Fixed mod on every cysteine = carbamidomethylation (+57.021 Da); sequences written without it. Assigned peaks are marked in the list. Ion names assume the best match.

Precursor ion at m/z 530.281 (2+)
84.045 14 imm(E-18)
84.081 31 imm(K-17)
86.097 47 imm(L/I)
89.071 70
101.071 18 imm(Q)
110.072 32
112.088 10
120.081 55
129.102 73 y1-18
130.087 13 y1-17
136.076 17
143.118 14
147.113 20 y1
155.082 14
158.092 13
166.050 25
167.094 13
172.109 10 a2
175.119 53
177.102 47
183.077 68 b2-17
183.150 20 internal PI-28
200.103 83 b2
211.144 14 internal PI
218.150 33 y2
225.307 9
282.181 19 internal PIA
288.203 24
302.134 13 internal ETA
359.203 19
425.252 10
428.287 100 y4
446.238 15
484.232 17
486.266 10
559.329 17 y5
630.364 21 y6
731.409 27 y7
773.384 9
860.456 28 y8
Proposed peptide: AQETAMPIAK
Confidence: 0.99
Modifications: none
Formula: C45H78N12O15S
Backbone bonds with an ion: 7 of 9
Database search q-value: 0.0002
Measured neutral mass: 1058.547 Da
Residues the ladder does not order: A1-Q2, P7-I8

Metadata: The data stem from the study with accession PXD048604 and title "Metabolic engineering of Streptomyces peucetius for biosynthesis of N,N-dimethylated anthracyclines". Sample: Streptomyces peucetius subsp. caesius. enzyme=trypsin. Instrument and fragmentation method: Q Exactive HF, HCD.